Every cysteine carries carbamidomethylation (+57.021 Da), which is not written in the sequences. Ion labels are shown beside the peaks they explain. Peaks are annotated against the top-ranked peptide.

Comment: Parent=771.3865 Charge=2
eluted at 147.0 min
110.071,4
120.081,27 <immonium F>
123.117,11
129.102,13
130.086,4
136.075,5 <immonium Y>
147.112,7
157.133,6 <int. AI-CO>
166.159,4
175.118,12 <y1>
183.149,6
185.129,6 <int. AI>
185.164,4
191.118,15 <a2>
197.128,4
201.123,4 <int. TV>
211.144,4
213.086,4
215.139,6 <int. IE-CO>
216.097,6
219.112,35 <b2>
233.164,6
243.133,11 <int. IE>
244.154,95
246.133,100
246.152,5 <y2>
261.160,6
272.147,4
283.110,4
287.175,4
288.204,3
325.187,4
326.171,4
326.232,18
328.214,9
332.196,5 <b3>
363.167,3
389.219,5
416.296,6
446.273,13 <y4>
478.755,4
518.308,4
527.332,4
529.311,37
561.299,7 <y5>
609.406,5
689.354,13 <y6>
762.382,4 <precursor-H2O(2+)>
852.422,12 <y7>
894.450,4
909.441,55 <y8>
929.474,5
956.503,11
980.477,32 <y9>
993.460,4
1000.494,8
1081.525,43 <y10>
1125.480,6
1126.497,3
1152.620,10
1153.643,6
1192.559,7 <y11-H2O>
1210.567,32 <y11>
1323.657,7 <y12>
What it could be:
1) FAIETAGYQDTVAR | 0.99
Elemental formula: C68H104N18O23
Calculated mass: 1540.7522 Da
Bond coverage: 11 of 13
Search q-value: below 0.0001
Neutral mass: 1540.758 Da

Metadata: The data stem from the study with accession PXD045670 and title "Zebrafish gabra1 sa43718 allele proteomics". This one is from Danio rerio. The sample: material: whole brain homogenate. The protease used was trypsin. Instrument | Q Exactive.